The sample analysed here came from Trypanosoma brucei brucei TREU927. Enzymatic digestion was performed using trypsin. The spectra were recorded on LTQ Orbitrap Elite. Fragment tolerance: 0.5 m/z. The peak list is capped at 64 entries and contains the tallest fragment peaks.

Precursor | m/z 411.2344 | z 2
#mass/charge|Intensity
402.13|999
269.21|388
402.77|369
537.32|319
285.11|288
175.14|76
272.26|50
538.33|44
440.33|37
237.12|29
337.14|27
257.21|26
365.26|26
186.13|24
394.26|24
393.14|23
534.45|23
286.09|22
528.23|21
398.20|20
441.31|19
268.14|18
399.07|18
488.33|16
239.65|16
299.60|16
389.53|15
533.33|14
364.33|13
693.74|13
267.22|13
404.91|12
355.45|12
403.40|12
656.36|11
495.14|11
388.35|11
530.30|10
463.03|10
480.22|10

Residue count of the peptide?
A total of 8 residues.

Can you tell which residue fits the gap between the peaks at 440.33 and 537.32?
The peaks are 96.99 apart, matching proline (P) with residue mass 97.05.

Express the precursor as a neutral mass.
The value is 820.454 Da, the product of (m/z − 1.00728) and 2.

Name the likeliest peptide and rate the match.
QGVPPAPR (confidence 99%)

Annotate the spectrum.
175.14: y1 +R, 272.26: y2 +P, 440.33: y4 +PA, 537.32: y5 +P, 269.21: y5++, 186.13: b2 +QG, 285.11: b3 +V, 365.26: b4-NH3, 257.21: a3, 402.13: precursor-H2O++, 538.33: y5 isotope

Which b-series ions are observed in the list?
b2 and b3.

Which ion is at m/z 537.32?
m/z 537.32, ion y5, the last 5 residues (PPAPR), charge 1+.